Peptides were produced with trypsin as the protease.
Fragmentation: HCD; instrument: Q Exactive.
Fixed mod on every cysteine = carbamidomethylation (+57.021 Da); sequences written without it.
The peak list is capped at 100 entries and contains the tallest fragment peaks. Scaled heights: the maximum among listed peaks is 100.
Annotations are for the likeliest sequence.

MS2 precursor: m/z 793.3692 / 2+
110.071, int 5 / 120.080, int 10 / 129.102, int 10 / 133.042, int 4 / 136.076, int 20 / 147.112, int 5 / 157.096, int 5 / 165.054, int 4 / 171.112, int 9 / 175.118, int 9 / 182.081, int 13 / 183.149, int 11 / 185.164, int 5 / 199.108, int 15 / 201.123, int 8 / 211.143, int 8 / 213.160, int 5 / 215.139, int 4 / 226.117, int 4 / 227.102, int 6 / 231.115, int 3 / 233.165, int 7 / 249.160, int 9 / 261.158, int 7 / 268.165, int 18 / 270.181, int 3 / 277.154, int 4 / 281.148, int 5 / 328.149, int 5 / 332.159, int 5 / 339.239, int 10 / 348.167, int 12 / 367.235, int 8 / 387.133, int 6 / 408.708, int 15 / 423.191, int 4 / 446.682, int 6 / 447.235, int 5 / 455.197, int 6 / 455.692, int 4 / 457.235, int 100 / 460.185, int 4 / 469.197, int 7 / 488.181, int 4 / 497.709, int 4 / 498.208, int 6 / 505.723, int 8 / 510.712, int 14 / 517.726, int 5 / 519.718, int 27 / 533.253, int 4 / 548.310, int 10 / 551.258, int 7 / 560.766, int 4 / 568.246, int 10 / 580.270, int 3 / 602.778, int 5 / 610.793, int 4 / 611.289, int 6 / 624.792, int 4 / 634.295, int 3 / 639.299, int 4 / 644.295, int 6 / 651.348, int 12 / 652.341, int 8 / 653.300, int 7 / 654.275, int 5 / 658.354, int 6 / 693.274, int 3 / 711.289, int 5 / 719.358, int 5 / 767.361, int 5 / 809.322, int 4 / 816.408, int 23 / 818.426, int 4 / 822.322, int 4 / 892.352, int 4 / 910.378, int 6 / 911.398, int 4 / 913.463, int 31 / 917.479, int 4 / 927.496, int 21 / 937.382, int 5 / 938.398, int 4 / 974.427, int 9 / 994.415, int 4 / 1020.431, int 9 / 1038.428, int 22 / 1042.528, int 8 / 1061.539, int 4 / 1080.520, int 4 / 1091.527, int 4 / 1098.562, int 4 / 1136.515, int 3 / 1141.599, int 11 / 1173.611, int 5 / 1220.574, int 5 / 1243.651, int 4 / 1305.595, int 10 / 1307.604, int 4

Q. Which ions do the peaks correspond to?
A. b9²⁺ (519.718), b9 (1038.428), imm(Y) (136.076), int. PLG (268.165), b2 (199.108), b9-H2O²⁺ (510.712), y1 (182.081), b10²⁺ (568.246), b12 (1305.595), y5 (548.310), b9-H2O (1020.431), a2 (171.112), int. PLGV (367.235), int. PSHTQ (551.258), b12²⁺ (653.300), b8-H2O²⁺ (446.682), b12-H2O²⁺ (644.295), b8 (910.378), int. PEC (387.133), imm(H) (110.071), b3 (328.149), y2 (281.148), b4 (488.181), b8²⁺ (455.692), b8-H2O (892.352), y10 (1098.562), b11²⁺ (624.792), b7 (809.322), imm(C(cam)) (133.042), a4 (460.185), int. LGV (270.181)

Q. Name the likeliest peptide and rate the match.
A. TPECPSHTQPLGVY
How sure: very high

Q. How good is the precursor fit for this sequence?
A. m/z calculated: 793.3694. Resulting error: -0.2 ppm.

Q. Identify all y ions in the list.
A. y1, y2, y5 and y10.

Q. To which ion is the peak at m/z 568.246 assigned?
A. At m/z 568.246 the ion is b10²⁺, which denotes the first 10 residues (TPECPSHTQP), charge 2+.

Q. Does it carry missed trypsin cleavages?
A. None.